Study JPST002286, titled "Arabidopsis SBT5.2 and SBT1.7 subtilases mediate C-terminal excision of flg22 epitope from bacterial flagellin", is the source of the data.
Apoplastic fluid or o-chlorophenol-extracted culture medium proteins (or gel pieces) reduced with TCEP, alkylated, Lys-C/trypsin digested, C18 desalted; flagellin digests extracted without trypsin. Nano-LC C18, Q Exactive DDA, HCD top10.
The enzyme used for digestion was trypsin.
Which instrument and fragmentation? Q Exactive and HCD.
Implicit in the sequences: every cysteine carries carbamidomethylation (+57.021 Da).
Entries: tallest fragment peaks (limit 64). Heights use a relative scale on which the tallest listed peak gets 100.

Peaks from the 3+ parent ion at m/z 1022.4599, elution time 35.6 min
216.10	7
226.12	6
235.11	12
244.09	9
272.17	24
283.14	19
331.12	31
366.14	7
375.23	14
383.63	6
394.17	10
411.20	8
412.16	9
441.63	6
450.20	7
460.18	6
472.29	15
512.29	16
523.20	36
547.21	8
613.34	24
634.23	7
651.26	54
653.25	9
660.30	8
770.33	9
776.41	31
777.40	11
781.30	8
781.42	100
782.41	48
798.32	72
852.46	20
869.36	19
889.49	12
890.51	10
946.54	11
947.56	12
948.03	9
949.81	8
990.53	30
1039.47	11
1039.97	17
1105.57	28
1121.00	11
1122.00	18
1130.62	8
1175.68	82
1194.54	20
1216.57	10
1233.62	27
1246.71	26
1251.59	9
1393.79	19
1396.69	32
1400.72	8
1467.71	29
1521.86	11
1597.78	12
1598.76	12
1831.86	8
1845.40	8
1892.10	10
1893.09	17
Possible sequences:
1. SGADFSIFYSCSFEAYQDTLYTHSLR | near certain
Chemical formula: C138H193N33O45S | Share of listed intensity explained: 32% | Bonds covered: 15 of 25 | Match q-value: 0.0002 | Neutral mass: 3064.358 Da | Residues whose order the peaks leave open: S1-A3, F5-I7, S10-E14, S24-R26
Assignments:
216.10,b3
244.09,internal GAD
331.12,b4
375.23,y3
460.18,b5-H2O
512.29,y4
547.21,b6-H2O
613.34,y5
660.30,b7-H2O
776.41,y6
889.49,y7
990.53,y8
1039.47,y17++
1039.97,y17++ M+1
1105.57,y9
1121.00,y18++
1194.54,y19++
1216.57,y10-NH3
1233.62,y10
1396.69,y11
1467.71,y12